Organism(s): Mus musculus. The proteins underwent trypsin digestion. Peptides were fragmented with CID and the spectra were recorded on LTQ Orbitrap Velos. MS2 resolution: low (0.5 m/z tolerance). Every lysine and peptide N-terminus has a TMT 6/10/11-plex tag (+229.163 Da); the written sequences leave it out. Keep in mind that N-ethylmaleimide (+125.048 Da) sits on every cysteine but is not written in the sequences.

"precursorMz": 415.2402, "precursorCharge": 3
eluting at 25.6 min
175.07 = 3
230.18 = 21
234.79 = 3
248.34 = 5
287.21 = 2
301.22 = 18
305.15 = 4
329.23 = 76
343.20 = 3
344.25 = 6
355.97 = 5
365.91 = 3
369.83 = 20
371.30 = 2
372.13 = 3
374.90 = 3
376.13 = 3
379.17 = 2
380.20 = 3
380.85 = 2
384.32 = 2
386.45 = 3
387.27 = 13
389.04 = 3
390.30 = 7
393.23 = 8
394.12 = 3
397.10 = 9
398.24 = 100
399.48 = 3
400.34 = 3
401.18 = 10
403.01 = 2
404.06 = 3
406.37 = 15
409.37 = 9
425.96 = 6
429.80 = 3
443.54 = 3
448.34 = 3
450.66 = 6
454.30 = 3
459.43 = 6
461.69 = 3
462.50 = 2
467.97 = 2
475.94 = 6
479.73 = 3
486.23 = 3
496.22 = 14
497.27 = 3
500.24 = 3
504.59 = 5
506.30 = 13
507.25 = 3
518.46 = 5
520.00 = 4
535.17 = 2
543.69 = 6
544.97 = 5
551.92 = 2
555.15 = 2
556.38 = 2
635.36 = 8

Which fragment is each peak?
  175.07 y1
  393.23 y3
  506.30 y4
  635.36 y5
  496.22 b2
  369.83 b4 2+
  409.37 precursor-H2O 3+
  394.12 y3 isotope
  497.27 b2 isotope
  507.25 y4 isotope

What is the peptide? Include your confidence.
EHLELFAR
ID confidence: 99%

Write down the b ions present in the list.
b2 and b4.